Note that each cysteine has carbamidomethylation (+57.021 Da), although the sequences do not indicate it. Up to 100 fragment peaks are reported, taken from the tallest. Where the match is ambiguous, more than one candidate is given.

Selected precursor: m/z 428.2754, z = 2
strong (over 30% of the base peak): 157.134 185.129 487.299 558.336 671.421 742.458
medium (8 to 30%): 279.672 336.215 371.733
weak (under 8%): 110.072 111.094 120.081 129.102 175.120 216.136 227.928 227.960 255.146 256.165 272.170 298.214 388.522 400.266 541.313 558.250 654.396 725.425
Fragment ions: 175.120 = y1 +R, 272.170 = y2 +P, 400.266 = y3 +K, 487.299 = y4 +S, 558.336 = y5 +A, 279.672 = y5 2+, 671.421 = y6 +I, 336.215 = y6 2+, 742.458 = y7 +A, 371.733 = y7 2+, 185.129 = b2 +IA, 298.214 = b3 +I, 255.146 = y2-NH3, 541.313 = y5-NH3, 654.396 = y6-NH3, 725.425 = y7-NH3, 157.134 = a2, 216.136 = int. SK, 256.165 = int. AIA
ID: IAIASKPR - firm, 99%
Modified residues: none
Chemical formula: C38H70N12O10
Backbone bonds with an ion: 7 of 7
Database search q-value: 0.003
Neutral mass: 854.536 Da
Specificity: one end was not made by the enzyme

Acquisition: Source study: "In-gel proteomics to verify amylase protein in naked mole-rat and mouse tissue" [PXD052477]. The study covers Mus musculus and Heterocephalus glaber. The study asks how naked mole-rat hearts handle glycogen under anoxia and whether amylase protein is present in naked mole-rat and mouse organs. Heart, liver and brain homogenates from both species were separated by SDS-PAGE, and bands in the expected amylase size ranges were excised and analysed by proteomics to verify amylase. Sample details: extract: in-gel tryptic digest. The protease here was trypsin. Instrument = Orbitrap Exploris 480; fragmentation = HCD.